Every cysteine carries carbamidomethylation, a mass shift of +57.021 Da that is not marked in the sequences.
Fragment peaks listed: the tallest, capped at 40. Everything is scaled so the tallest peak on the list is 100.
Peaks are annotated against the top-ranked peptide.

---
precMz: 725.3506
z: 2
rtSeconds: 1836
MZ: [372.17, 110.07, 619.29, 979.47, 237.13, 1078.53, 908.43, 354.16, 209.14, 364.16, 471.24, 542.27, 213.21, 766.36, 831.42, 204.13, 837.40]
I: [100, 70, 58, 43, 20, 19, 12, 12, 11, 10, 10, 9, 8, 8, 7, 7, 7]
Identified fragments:
204.13  y2 +GK
364.16  y3 +C
619.29  y6 +PSA
766.36  y7 +F
837.40  y8 +A
908.43  y9 +A
979.47  y10 +A
1078.53  y11 +V
372.17  b3 +AYH
471.24  b4 +V
542.27  b5 +A
831.42  b8 +AAF
354.16  b3-H2O
209.14  int HV-CO
237.13  int HV
110.07  Imm-H
Proposed sequence: AYHVAAAFPSACGK
P(correct): 0.99
Mods: only the fixed ones | Formula: C65H96N18O18S | Calculated mass: 1448.6871 Da | Precursor mass error: -0.3 ppm | Explained intensity: 98% | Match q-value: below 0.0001 | Stretches of unproven order: A1-H3, P9-A11, G13-K14

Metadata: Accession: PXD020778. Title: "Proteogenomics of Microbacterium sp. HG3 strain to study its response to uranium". Sample source (organism): Microbacterium sp. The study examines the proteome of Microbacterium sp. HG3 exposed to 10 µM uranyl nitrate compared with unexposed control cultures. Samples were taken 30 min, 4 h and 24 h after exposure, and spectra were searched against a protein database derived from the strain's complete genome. Recorded for this sample: strain: HG3. Protein cleavage by trypsin. What were the spectra measured on? Q Exactive HF.